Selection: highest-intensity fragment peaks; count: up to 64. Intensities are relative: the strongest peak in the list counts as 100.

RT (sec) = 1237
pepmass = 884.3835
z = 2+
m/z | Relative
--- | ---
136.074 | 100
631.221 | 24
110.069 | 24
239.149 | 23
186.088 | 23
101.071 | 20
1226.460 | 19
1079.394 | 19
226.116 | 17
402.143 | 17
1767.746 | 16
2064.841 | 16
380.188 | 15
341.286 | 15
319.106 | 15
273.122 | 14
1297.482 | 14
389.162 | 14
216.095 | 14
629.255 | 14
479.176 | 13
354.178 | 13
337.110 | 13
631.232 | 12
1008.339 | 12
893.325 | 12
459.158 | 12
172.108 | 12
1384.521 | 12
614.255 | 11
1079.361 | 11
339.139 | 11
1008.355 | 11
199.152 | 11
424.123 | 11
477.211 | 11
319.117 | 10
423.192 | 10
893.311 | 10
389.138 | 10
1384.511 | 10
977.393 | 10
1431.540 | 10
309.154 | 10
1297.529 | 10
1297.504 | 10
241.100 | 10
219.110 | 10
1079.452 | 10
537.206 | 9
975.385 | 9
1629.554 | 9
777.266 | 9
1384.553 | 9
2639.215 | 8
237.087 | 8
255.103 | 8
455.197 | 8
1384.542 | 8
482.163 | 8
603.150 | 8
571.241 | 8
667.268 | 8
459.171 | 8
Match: VVGQSAFADFDGDGHMD (confident)
Mods: none; Molecular formula: C75H106N20O28S; Monoisotopic mass: 1766.7206 Da; Mass error: +18.0 ppm; Matched intensity: 22%; Protein's organism: Homo sapiens
Interpreted peaks:
imm(Q)	101.071
imm(H)	110.069
b(2)	199.152
y(3)	402.143
y(4)	459.171
y(6)	631.221
y(8)	893.311
y(9)	1008.339
y(10)	1079.361
y(11)	1226.460
y(12)	1297.482
y(13)	1384.511
precursor	1767.746

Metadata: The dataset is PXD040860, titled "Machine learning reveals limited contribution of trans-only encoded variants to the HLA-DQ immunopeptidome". The sample comes from Homo sapiens. Recorded for this sample: run type: fraction series; strain: IHW09061; material: HLA-homozygous B lymphoblastoid cells; medium: RPMI with 15% fetal bovine serum and sodium pyruvate; extract: HLA-DQ-bound peptides (SPVL3 antibody affinity eluate); fraction: RP-HPLC fraction 22. Take into account that no protease digestion was applied to these peptides. These spectra were measured on TripleTOF 5600.